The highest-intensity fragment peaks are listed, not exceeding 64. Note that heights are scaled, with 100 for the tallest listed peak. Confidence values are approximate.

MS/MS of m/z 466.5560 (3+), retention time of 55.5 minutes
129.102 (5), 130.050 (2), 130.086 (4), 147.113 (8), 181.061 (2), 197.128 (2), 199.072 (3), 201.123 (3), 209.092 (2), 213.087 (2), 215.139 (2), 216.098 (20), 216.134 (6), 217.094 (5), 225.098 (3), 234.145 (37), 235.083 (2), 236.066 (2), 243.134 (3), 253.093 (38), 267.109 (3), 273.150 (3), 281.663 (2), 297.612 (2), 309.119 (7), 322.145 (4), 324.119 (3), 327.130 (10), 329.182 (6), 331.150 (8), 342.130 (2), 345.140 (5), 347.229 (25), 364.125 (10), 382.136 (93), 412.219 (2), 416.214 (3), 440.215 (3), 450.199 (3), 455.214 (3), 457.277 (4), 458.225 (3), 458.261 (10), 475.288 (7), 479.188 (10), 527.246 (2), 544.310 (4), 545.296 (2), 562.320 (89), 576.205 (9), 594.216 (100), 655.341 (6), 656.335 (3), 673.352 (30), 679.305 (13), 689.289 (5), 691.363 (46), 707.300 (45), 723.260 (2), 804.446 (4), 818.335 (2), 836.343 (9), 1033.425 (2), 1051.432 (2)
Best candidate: DHEPDLESQISK
Estimated confidence: 0.99
Modified residues: none; Precursor error: -0.6 ppm; Share of listed intensity explained: 93%; Bond coverage: 10 of 11; Source protein: Structural maintenance of chromosomes protein 4 (SMC4, Q12267); Precursor neutral mass: 1396.646 Da; Residues whose order the peaks leave open: D1-H2
Fragment ions: {"129.102": "y1-H2O+", "130.086": "y1-NH3+", "147.113": "y1+", "201.123": "internal IS", "213.087": "internal PD", "215.139": "internal LE-CO", "216.098": "internal SQ", "216.134": "y2-H2O+", "225.098": "a2+", "234.145": "y2+", "235.083": "b2-H2O+", "243.134": "internal LE", "253.093": "b2+", "267.109": "internal HE", "273.150": "y5-NH3++", "281.663": "y5++", "297.612": "b5++", "324.119": "internal EPD-H2O", "327.130": "internal ESQ-H2O", "329.182": "internal SQI", "342.130": "internal EPD", "345.140": "internal ESQ", "347.229": "y3+", "364.125": "b3-H2O+", "382.136": "b3+", "416.214": "internal SQIS", "455.214": "internal EPDL", "457.277": "y4-H2O+", "458.225": "internal LESQ", "458.261": "y4-NH3+", "475.288": "y4+", "479.188": "b4+", "544.310": "y5-H2O+", "545.296": "y5-NH3+", "562.320": "y5+", "576.205": "b5-H2O+", "594.216": "b5+", "673.352": "y6-H2O+", "679.305": "a6+", "689.289": "b6-H2O+", "691.363": "y6+", "707.300": "b6+", "804.446": "y7+", "818.335": "b7-H2O+", "836.343": "b7+", "1033.425": "b9-H2O+", "1051.432": "b9+"}

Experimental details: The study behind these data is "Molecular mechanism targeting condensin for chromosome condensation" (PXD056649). Sample species: Saccharomyces cerevisiae. Conditions of this sample: material: recombinant full-length Sgo1 with condensin holo-complex; treatment: BS3 crosslinking; extract: gel band, GluC then trypsin digest. The peptides come from proteins digested with trypsin. Data acquired on Orbitrap Fusion Lumos.